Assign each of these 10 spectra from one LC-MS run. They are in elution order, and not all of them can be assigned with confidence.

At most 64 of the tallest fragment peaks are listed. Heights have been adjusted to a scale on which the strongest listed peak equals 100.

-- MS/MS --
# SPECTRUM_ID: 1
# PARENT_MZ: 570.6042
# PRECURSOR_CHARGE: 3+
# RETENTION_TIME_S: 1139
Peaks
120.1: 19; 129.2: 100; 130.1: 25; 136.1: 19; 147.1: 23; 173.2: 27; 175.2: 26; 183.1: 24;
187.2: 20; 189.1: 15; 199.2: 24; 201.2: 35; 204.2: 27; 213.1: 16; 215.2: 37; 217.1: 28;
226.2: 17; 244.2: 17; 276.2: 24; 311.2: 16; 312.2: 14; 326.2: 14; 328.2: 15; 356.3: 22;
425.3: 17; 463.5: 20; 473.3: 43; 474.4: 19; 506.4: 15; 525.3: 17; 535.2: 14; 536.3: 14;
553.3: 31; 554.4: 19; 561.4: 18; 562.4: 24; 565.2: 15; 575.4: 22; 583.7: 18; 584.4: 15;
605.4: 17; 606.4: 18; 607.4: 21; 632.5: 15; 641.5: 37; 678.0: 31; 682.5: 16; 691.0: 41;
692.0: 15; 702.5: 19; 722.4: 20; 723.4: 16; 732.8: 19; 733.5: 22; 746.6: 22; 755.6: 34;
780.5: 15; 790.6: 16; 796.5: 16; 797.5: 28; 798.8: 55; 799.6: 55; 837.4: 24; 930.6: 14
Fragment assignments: immonium F at 120.1 | y1-H2O at 129.2 | y1 at 147.1 | a2 at 173.2 | b2-H2O at 183.1 | b2 at 201.2 | y2 at 204.2 | b4^2+ at 215.2 | y5 at 575.4 | y11^2+ at 641.5 | y12^2+ at 691.0 | y6 at 722.4 | y13^2+ at 755.6 | y14^2+ at 798.8
Ranking: {"ISEVDSDNKFNQQ[Deamidated]GK": "50%", "ISEVDSDNKFN[Deamidated]QQGK": "25%", "ISEVDSDNKFNQ[Deamidated]QGK": "20%"}
Too few site-determining ions to place the modification firmly.
Protein: Uncharacterized protein (A0A913WWE5)

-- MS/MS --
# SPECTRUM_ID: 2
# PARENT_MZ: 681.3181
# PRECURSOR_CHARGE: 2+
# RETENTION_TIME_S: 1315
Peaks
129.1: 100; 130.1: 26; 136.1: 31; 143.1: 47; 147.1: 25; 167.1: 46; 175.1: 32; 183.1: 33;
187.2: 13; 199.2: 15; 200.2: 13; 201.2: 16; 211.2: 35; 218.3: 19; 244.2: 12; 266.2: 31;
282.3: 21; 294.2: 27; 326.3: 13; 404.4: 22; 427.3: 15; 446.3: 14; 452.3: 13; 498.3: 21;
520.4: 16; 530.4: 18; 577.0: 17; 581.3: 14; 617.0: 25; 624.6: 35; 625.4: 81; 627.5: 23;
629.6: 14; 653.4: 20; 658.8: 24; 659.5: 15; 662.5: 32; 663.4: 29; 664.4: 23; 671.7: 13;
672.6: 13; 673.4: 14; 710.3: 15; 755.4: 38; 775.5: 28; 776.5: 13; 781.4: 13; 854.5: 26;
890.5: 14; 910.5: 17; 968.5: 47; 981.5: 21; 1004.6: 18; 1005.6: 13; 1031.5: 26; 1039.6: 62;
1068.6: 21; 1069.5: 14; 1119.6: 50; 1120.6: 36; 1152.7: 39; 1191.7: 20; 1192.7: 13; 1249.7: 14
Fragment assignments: y1-H2O at 129.1 | immonium Y at 136.1 | y1 at 147.1 | a1 at 167.1 | y2-NH3 at 201.2 | y2 at 218.3 | a2 at 266.2 | b2 at 294.2 | y4 at 452.3 | b5 or y5 at 581.3 | b6 at 710.3 | y7 or b7 at 781.4 | b8 at 910.5 | b9 at 981.5 | y10 at 1068.6 | y10 13C at 1069.5
Ranking: {"H[Carbamidomethyl]VEASEAEAYAK": "45%", "[Carbamidomethyl]-HVEASEAEAYAK": "20%"}
Too few site-determining ions to place the modification firmly.

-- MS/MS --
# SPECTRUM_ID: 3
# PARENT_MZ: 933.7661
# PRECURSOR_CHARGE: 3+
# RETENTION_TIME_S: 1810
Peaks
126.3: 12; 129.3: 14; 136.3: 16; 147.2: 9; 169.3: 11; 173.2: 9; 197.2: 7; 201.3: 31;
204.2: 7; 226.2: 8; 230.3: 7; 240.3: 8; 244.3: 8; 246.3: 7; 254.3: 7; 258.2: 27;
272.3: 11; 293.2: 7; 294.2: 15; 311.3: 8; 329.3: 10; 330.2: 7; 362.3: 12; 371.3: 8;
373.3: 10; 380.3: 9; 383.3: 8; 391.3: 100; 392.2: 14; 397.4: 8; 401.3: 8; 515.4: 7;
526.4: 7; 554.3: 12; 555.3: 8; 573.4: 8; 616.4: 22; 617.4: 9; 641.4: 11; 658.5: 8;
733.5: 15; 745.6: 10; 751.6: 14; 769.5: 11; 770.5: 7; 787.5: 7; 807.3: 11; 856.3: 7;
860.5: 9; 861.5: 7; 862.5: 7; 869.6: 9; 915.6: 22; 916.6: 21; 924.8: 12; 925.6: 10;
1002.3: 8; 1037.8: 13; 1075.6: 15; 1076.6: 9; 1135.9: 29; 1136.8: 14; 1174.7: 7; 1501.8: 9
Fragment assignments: y1-H2O at 129.3 | y1 at 147.2 | a2 at 173.2 | b2 at 201.3 | a3 at 244.3 | y2 at 246.3 | b3-H2O at 254.3 | b3 at 272.3 | y7^2+ or a4 at 373.3 | b4-H2O at 383.3 | b4 at 401.3 | y6 at 616.4 | y6 13C at 617.4 | y7 at 745.6 | y14^2+ at 751.6 | y8 at 860.5 | y18^2+ at 1002.3 | y19^2+ at 1037.8 | y10 at 1075.6 | y10 13C at 1076.6 | y21^2+ at 1135.9 | y11 at 1174.7 | y14 at 1501.8
Ranking: {"EAAEQPVAEEDQPTEVSKDEPSGEVK selected as M+1": "98%"}
Matched intensity: 34%
Cleavages seen: 14 of 25
Protein: RIIa domain-containing protein (A0A913XQ88)

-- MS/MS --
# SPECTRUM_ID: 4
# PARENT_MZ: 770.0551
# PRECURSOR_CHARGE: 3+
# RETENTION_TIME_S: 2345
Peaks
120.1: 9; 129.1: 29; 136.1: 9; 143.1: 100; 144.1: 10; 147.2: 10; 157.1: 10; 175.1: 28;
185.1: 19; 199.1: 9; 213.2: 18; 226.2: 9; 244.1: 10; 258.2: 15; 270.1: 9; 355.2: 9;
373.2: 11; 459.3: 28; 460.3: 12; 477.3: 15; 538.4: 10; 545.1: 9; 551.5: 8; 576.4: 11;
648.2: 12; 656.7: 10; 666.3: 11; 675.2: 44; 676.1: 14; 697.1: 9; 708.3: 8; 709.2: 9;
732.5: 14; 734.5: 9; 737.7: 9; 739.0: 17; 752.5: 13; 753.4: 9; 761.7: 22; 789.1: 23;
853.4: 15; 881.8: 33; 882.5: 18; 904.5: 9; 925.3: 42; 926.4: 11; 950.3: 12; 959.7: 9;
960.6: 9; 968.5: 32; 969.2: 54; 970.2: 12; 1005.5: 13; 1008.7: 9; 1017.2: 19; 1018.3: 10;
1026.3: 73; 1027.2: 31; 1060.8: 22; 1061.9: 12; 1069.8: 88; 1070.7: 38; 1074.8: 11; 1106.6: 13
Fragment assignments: immonium F at 120.1 | a1 at 143.1 | y1-H2O at 157.1 | y1 at 175.1 | b2 at 258.2 | b3-H2O at 355.2 | b3 at 373.2 | y4 at 459.3 | y12^2+ at 675.2 | y13^2+ at 732.5 | b14-H2O^2+ at 752.5 | b14^2+ at 761.7 | y14^2+ at 789.1 | y15^2+ at 853.4 | y16^2+ at 881.8 | y17^2+ or b17^2+ at 925.3 | y18^2+ at 968.5 | y19^2+ at 1026.3 | y20^2+ at 1069.8
Ranking: {"[Carbamidomethyl]-LSDSSGQLDFVEVSRGDGVKR": "80%"}

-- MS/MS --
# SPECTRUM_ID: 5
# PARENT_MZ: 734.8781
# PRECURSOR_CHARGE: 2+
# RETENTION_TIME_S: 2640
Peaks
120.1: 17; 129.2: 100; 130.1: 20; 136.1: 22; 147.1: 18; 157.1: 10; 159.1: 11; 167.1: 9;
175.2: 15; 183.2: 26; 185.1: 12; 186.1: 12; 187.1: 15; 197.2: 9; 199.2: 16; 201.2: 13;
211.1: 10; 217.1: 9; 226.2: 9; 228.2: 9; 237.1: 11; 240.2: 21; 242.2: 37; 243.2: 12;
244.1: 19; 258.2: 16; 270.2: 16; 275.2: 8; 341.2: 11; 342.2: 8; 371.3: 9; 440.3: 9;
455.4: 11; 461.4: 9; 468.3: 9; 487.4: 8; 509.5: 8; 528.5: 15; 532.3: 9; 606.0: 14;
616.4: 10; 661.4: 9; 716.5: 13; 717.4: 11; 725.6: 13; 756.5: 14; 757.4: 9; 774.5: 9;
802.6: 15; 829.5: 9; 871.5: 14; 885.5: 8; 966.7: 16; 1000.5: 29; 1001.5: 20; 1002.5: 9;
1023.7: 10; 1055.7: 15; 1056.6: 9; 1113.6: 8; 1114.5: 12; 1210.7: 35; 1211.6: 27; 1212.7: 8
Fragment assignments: immonium F at 120.1 | immonium Y at 136.1 | y1-H2O at 157.1 | y1 at 175.2 | b2-H2O at 240.2 | b2 at 258.2 | a4 at 440.3 | b4 at 468.3 | y10^2+ at 606.0 | parent-H2O^2+ at 725.6 | y6 at 756.5 | y7 at 871.5 | y8 at 1000.5 | y8 13C at 1001.5 | y9 at 1113.6 | y10 at 1210.7 | y10 13C at 1211.6
Ranking: {"KEPIEDFYTIGR selected as M+1": "99%"}
Matched intensity: 31%
Cleavages seen: 6 of 11
Protein: Calcium/calmodulin-dependent protein kinase type IV (A0A913Y0W5)

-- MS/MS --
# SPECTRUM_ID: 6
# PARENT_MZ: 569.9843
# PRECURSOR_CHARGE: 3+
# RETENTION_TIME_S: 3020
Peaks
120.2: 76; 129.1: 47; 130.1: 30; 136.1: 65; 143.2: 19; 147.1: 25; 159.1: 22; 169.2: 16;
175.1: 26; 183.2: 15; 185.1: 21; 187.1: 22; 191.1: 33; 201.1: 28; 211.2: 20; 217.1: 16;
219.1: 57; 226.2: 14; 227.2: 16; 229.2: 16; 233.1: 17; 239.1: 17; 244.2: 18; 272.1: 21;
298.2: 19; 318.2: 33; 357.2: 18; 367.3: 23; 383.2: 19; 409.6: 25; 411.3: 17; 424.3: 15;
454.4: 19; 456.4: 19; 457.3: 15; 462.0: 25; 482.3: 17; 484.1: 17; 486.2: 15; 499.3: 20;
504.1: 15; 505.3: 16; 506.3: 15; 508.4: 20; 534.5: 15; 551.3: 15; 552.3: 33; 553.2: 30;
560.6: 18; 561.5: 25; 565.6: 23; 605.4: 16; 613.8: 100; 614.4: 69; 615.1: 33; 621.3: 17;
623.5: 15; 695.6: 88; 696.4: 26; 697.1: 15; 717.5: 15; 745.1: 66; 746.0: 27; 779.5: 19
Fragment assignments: immonium F at 120.2 | immonium Y at 136.1 | y1 at 175.1 | a2 at 191.1 | b2-H2O at 201.1 | b2 at 219.1 | b3 at 318.2 | b8^2+ at 456.4 | y9^2+ at 484.1 | y4 at 486.2 | y10^2+ at 565.6 | y11^2+ at 613.8 | y12^2+ at 695.6 | y13^2+ at 745.1
Ranking: {"AFVYPYGLPGRPLTR selected as M+1": "99%"}
Matched intensity: 38%
Cleavages seen: 8 of 14

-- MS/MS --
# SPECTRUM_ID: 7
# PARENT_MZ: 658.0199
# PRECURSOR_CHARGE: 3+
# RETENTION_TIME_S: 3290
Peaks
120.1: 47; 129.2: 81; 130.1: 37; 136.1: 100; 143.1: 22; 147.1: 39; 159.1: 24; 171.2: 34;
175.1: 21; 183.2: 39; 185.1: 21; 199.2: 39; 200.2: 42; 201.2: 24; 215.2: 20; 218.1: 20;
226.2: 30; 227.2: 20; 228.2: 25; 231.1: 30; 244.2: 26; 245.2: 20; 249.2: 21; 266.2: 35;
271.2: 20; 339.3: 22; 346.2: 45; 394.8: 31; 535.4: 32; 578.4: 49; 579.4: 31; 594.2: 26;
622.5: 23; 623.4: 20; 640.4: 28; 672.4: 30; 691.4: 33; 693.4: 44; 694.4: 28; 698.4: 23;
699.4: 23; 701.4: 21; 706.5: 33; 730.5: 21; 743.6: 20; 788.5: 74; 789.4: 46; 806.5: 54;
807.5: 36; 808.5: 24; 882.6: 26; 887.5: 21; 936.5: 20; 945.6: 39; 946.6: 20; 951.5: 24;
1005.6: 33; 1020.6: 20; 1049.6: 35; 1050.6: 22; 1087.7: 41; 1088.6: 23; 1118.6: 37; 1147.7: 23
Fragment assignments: y1-H2O at 129.2 | immonium Y at 136.1 | y1 at 147.1 | y2-H2O at 200.2 | y2 at 218.1 | y8^2+ at 394.8 | y6 at 578.4 | y7 at 691.4 | b7-H2O at 693.4 | y14^2+ at 743.6 | y8 at 788.5 | y8 13C at 789.4 | b8-H2O at 806.5 | b8-H2O 13C at 807.5 | y9 at 951.5 | b10 at 1020.6 | y11 at 1147.7
Ranking: {"EDAGLPKLPVYPISASDAK selected as M+1": "99%"}
Matched intensity: 36%
Cleavages seen: 8 of 18

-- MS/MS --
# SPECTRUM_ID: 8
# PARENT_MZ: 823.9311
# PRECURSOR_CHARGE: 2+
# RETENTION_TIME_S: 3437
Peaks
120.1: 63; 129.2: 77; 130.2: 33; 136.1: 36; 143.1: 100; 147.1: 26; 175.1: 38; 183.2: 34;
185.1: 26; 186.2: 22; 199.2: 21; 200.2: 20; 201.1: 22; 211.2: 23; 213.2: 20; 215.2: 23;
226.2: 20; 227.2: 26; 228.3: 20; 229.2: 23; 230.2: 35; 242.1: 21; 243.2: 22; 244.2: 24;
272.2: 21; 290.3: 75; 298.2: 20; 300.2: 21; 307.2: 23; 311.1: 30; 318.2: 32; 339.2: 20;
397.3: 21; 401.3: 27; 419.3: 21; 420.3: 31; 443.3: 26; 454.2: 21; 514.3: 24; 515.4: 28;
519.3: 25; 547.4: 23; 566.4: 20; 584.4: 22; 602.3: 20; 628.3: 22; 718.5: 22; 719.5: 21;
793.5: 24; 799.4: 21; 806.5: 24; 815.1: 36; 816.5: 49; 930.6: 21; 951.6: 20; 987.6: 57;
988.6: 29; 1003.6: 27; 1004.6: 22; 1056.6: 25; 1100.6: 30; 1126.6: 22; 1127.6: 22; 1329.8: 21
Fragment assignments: immonium F at 120.1 | y1-H2O at 129.2 | a1 at 143.1 | y1 at 147.1 | a2 at 290.3 | b2-H2O at 300.2 | y2 at 307.2 | b2 at 318.2 | b3-H2O at 401.3 | b3 at 419.3 | y3 at 420.3 | y4 at 519.3 | b4 at 547.4 | parent-H2O^2+ at 815.1 | y7 at 816.5 | y8 at 930.6 | y9 at 987.6 | y9 13C at 988.6 | y10 at 1100.6 | y12 at 1329.8
Ranking: {"[Carbamidomethyl]-LFTQIGNPAEVIC[Carbamidomethyl]K": "60%"}

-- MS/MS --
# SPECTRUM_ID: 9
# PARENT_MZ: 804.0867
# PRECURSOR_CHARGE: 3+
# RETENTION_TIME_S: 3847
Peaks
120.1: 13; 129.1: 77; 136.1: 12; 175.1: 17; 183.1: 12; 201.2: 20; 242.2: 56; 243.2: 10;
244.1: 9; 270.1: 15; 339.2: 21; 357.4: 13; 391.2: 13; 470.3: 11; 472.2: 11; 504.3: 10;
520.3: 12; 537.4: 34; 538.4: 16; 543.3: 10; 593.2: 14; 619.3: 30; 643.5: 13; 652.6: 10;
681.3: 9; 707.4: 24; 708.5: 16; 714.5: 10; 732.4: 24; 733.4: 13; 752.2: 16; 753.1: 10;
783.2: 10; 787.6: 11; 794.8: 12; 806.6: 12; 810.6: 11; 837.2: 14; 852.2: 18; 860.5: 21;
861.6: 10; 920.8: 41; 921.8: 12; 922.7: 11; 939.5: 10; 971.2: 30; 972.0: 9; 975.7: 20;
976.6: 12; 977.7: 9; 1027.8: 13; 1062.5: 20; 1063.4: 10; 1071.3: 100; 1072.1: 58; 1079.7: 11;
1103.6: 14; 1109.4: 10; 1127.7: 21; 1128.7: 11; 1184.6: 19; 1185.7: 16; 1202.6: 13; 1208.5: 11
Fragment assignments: a1 at 129.1 | y1 at 175.1 | a2 at 242.2 | b2 at 270.1 | b3-H2O at 339.2 | b3 at 357.4 | y3 at 391.2 | b4 at 470.3 | y4 at 520.3 | y5 at 619.3 | y18^3+ or y6-H2O at 714.5 | y6 at 732.4 | y6 13C at 733.4 | y13^2+ at 787.6 | y14^2+ at 852.2 | y7 at 860.5 | y7 13C at 861.6 | y15^2+ at 920.8 | y16^2+ at 971.2 | y8 at 975.7 | y8 13C at 976.6 | y17^2+ at 1027.8 | y18^2+ at 1071.3 | b9 at 1079.7 | y9 at 1103.6 | y19^2+ at 1127.7 | y10-H2O at 1184.6 | y10-H2O 13C at 1185.7 | y10 at 1202.6
Ranking: {"[Carbamidomethyl]-VISLTHELEEVQDKLVESER": "80%"}

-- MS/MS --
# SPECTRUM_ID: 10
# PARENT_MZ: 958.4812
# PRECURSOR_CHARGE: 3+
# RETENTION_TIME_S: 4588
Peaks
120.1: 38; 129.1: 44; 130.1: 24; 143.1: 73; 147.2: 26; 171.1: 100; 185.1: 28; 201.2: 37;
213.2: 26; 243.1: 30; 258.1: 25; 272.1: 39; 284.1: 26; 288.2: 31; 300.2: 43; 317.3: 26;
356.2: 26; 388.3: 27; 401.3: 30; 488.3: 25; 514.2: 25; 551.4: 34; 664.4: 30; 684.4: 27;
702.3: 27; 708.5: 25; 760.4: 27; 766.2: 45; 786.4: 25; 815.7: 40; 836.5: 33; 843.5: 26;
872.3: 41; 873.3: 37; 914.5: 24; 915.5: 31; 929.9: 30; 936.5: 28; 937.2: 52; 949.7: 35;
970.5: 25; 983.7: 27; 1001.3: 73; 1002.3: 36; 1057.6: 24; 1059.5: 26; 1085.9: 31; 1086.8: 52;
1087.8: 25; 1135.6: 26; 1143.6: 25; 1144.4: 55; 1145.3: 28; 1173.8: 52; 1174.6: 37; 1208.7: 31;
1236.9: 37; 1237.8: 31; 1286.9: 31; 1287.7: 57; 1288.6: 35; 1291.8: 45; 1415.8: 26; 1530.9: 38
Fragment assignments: y1-H2O at 129.1 | a2 at 143.1 | y1 at 147.2 | b2 at 171.1 | a3 at 272.1 | b3 at 300.2 | y3 at 317.3 | y4 at 388.3 | b4 at 401.3 | y5 at 551.4 | y6 at 664.4 | b7-H2O at 684.4 | b7 at 702.3 | y7-NH3 at 760.4 | y14^2+ at 766.2 | y15^2+ at 815.7 | b9 or y16^2+ at 872.3 | y17^2+ at 937.2 | y18^2+ or b10 at 1001.3 | y10-H2O at 1059.5 | y20^2+ at 1086.8 | y21^2+ at 1144.4 | y11 at 1174.6 | y22^2+ at 1208.7 | y23^2+ at 1236.9 | y12 at 1287.7 | y12 13C at 1288.6
Ranking: {"VAETGEDGLEELVDELN[Ammonia-loss]DGKILYAGIK": "65%"}

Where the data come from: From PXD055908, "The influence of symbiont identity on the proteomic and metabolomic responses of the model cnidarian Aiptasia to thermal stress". The specimen is from Exaiptasia diaphana. Conditions of this sample: material: host tissue fraction (symbionts removed). Digestion was done with trypsin. The instrument was Orbitrap Fusion Lumos, and the fragmentation method was HCD. Expect fragment mass errors of up to 0.5 m/z.